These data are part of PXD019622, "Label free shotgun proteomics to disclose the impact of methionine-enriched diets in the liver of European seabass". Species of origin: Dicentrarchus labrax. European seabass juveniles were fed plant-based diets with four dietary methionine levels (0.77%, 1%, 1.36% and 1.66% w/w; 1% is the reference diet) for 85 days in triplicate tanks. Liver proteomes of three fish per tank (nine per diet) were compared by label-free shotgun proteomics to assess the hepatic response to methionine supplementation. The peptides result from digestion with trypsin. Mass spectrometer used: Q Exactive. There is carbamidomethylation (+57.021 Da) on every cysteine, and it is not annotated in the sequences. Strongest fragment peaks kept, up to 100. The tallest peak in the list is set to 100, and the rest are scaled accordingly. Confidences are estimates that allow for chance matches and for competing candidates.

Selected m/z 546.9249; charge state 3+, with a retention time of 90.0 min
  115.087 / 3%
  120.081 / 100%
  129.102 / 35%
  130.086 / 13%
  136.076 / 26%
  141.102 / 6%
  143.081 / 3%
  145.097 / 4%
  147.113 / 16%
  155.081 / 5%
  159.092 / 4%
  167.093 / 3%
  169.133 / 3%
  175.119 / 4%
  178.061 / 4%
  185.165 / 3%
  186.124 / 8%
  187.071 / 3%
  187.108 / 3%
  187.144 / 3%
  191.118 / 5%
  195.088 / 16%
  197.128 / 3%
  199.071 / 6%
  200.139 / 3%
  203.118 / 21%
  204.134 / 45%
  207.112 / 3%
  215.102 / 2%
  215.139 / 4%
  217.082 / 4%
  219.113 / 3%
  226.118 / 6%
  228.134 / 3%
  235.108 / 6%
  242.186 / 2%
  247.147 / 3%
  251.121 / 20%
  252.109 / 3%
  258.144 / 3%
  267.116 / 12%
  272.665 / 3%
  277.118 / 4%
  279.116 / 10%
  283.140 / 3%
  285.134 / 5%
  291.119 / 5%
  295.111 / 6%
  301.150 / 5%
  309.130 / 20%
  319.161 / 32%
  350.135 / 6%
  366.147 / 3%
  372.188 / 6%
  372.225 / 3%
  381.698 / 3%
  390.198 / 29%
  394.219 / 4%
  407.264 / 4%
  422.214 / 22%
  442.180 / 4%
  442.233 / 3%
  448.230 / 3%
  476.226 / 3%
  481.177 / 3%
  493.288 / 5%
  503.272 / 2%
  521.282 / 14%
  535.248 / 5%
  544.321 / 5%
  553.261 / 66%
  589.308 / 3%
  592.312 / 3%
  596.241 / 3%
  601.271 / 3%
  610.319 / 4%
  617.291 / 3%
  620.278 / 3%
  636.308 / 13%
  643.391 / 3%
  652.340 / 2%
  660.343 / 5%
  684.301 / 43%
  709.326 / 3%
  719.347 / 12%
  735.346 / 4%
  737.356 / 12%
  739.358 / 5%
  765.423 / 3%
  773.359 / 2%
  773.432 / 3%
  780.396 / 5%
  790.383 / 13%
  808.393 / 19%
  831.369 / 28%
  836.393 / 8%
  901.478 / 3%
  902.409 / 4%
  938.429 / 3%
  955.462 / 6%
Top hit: GHNLVDTAFMYADGK
Posterior probability: 99%
Other contenders: n/a
Chemical formula: C72H107N19O23S
Precursor error: +1.3 ppm
Matched intensity: 81%
Backbone bonds with an ion: 13 of 14
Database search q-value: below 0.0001
Source protein: Aldo-keto reductase family 7, member A3 (aflatoxin aldehyde reductase) (akr7a3, A0A8P4GHN6)
Species: Dicentrarchus labrax
What each peak is:
- 120.08: imm F
- 553.26: y5
- 204.13: y2
- 684.30: y6
- 129.10: y1-H2O
- 319.16: y3
- 390.20: y4
- 831.37: y7
- 136.08: imm Y
- 422.21: b4
- 309.13: b3
- 251.12: FM-CO internal
- 808.39: b8
- 147.11: y1
- 195.09: b2
- 521.28: b5
- 790.38: b8-H2O
- 130.09: y1-NH3
- 636.31: b6
- 719.35: b7-H2O
- 737.36: b7
- 267.12: MY-CO internal
- 279.12: FM internal
- 186.12: y2-H2O
- 235.11: YA internal
- 350.14: YAD internal
- 295.11: MY internal
- 955.46: b9
- 199.07: DT-H2O internal
- 372.19: y4-H2O
- 291.12: b3-H2O
- 780.40: a8
- 301.15: y3-H2O
- 191.12: AF-CO internal
- 535.25: y5-H2O
- 493.29: a5
- 394.22: a4
- 217.08: DT internal
- 442.18: FMY internal
- 902.41: y8
- 200.14: NL-CO internal
- 228.13: NL internal
- 252.11: HN internal
- 167.09: a2
- 938.43: b9-NH3
- 219.11: AF internal
- 207.11: YA-CO internal
- 481.18: MYAD internal
- 187.11: y2-NH3
- 187.07: AD internal
- 442.23: NLVD internal
- 366.15: MYA internal
- 503.27: b5-H2O
- 215.10: VD internal